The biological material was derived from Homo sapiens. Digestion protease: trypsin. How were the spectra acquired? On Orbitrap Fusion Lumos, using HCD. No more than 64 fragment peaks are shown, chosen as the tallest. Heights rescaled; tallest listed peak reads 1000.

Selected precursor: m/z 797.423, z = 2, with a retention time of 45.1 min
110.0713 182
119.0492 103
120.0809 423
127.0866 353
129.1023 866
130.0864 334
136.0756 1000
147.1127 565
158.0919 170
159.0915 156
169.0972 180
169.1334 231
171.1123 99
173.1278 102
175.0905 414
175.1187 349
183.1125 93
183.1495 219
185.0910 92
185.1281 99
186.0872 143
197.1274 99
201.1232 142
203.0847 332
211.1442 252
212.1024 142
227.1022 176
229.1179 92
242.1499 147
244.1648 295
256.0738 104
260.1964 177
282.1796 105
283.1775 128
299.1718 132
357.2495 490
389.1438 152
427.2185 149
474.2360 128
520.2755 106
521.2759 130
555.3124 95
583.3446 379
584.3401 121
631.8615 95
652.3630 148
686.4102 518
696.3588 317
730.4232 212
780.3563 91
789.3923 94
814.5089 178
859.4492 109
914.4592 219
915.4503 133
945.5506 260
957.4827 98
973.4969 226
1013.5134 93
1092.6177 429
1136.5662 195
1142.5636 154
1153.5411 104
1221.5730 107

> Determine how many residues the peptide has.
Residues: 14.

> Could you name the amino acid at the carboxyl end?
K = lysine.

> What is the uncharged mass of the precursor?
Evaluating 2 × (m/z − 1.00728) gives 1592.831 Da.

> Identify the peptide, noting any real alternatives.
AMEGIFMKPSELLK
Match confidence: 0.99
Competing matches: none

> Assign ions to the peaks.
120.0809 is imm F, 129.1023 is y1-H2O, 130.0864 is y1-NH3, 147.1127 is y1, 175.0905 is a2, 203.0847 is b2, 260.1964 is y2, 389.1438 is b4, 427.2185 is int. PSEL, 631.8615 is y11++, 686.4102 is y6, 780.3563 is b7, 814.5089 is y7, 945.5506 is y8, 1092.6177 is y9, 1221.5730 is b11

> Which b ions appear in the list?
b2, b4, b7 and b11.

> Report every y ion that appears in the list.
y1, y2, y6, y7, y8, y9 and y11.

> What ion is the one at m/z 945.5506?
The m/z 945.5506 peak is y8, meaning the last 8 residues (MKPSELLK), charge 1+.

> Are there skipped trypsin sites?
None.